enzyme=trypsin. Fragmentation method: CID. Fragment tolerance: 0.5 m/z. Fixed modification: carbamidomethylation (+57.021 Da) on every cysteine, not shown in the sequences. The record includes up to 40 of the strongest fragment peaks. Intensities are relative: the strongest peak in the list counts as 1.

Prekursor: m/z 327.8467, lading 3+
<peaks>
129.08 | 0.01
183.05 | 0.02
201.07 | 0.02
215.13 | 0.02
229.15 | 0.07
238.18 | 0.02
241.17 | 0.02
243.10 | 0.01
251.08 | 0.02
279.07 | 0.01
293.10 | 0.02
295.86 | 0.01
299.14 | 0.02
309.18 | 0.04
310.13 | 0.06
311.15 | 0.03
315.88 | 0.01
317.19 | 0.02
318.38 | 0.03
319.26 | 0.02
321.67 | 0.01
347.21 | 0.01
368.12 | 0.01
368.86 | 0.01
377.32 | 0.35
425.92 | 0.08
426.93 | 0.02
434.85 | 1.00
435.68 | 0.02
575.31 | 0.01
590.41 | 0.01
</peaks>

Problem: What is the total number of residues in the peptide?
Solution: 8 amino acid residues.

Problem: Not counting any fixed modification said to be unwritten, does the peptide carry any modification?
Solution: Modifications to report: none.

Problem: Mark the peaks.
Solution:
y6++ 377.32
y7++ 434.85
b2 229.15
b5++ 318.38
y7-H2O++ 425.92
b5-H2O++ 309.18
a2 201.07

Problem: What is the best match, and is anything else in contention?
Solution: IDYDKVTK [99%]

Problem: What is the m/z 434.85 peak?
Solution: It is y7++ at m/z 434.85: the last 7 residues (DYDKVTK), charge 2+.

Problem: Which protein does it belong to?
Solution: Large ribosomal subunit protein uL5 (rplE, P12877), residues 141 to 148.

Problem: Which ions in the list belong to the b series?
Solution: b2 and b5.

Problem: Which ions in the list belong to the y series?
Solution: y6 and y7.